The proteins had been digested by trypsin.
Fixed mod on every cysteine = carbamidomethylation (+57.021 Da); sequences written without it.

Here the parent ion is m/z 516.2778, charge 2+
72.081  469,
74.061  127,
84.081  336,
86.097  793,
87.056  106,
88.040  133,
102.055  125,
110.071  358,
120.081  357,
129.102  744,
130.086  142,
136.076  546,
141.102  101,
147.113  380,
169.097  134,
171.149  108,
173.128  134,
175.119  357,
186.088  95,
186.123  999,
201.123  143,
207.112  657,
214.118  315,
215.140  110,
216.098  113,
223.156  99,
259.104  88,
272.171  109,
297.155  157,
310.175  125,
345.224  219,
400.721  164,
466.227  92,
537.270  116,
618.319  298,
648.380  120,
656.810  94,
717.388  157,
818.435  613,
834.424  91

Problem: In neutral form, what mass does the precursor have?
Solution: 1030.541 Da. Working: subtract the proton mass 1.00728 from the m/z, then multiply by 2.

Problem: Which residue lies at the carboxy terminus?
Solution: It is arginine (R).

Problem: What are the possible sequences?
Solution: NVTVTGDGIR
Match confidence: 0.99
Competing matches: none

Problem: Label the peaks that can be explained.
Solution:
  175.119 y1
  345.224 y3
  618.319 y6
  717.388 y7
  818.435 y8
  214.118 b2
  297.155 b3-H2O
  87.056 a1
  186.123 a2
  173.128 int VT-CO
  201.123 int VT
  72.081 imm V
  74.061 imm T
  86.097 imm L/I
  88.040 imm D

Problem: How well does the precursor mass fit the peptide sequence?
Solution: The mass error is +0.3 ppm, as the calculated m/z is 516.2776.

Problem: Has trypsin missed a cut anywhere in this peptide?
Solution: Zero missed sites.

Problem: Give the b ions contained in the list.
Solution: b2.

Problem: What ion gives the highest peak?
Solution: What appears at m/z 186.123 is a2, namely the first 2 residues (NV), charge 1+, minus CO.